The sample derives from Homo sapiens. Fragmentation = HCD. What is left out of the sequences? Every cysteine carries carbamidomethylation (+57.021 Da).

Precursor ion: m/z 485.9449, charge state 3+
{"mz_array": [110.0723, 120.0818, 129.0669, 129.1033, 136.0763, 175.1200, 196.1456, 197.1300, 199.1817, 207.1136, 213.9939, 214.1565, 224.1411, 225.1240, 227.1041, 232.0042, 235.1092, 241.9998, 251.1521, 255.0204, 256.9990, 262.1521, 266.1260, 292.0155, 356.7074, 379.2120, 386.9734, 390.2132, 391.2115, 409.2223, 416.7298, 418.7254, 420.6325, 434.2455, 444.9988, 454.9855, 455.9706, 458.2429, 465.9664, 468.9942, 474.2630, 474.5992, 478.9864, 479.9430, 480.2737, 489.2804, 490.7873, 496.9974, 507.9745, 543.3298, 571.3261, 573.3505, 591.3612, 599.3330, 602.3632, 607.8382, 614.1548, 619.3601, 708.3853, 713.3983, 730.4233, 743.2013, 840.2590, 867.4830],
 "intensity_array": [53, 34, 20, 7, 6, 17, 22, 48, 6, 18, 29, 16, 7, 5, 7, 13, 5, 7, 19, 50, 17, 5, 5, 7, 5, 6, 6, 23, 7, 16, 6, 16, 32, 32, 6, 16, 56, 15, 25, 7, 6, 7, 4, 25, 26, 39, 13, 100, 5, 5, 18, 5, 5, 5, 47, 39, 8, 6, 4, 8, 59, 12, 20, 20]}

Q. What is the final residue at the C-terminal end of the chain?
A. That is arginine (R).

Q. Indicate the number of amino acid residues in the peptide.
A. 12 residues in total.

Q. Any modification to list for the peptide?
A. No, none.

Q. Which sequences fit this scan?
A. QISFIHQLVQSR - very strong, 99%

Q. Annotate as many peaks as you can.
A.
- immonium H, 110.0723
- immonium F, 120.0818
- y1, 175.1200
- internal SF-CO, 207.1136
- a2, 214.1565
- b2-H2O, 224.1411
- b2-NH3, 225.1240
- internal SF, 235.1092
- internal IH, 251.1521
- y2, 262.1521
- internal HQ, 266.1260
- y6-H2O²⁺, 356.7074
- internal IHQ, 379.2120
- y3, 390.2132
- b7-H2O²⁺, 418.7254
- y7²⁺, 434.2455
- b4-H2O, 458.2429
- precursor-H2O³⁺, 479.9430
- precursor-H2O³⁺ isotope, 480.2737
- y4, 489.2804
- y8²⁺, 490.7873
- b5-H2O, 571.3261
- y5, 602.3632
- y10²⁺, 607.8382
- b6-H2O, 708.3853
- y6-NH3, 713.3983
- y6, 730.4233
- y7, 867.4830